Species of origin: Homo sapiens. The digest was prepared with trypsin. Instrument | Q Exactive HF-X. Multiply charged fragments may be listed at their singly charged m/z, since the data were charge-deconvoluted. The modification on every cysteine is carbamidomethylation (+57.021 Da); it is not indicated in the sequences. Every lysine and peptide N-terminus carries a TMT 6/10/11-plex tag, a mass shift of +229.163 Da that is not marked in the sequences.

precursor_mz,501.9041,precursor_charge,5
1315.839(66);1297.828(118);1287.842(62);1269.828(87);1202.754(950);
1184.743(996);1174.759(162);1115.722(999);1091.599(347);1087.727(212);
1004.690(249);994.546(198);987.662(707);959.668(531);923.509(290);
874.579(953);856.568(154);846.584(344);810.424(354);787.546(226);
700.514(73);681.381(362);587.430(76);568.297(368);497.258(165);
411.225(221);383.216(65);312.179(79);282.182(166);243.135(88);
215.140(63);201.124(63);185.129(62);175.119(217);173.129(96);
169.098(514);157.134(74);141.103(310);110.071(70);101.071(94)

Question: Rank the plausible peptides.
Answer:
1) KISSIQSIVPALEIANAHR, 99%

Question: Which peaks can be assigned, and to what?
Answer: imm Q (101.071) | imm H (110.071) | int(PA-CO) (141.103) | int(AL-CO) (157.134) | int(PA) (169.098) | int(IS-CO) (173.129) | y1 (175.119) | int(AL) (185.129) | int(IS) (201.124) | int(LE-CO) (215.140) | int(LE) (243.135) | int(PAL) (282.182) | y2 (312.179) | y3 (383.216) | int(PALE) (411.225) | y4 (497.258) | y5 (568.297) | b1 (587.430) | y6 (681.381) | b2 (700.514) | b3 (787.546) | y7 (810.424) | a4 (846.584) | b4-H2O (856.568) | b4 (874.579) | y8 (923.509) | a5 (959.668) | b5 (987.662) | y9 (994.546) | a6 (1087.727) | y10 (1091.599) | b6 (1115.722) | a7 (1174.759) | b7-H2O (1184.743) | b7 (1202.754) | a8 (1287.842) | b8-H2O (1297.828) | b8 (1315.839)

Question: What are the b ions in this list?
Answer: b1, b2, b3, b4, b5, b6, b7 and b8.

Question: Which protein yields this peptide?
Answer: 60 kDa heat shock protein, mitochondrial (HSPD1, P10809), residues 250 to 268.

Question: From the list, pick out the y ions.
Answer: y1, y2, y3, y4, y5, y6, y7, y8, y9 and y10.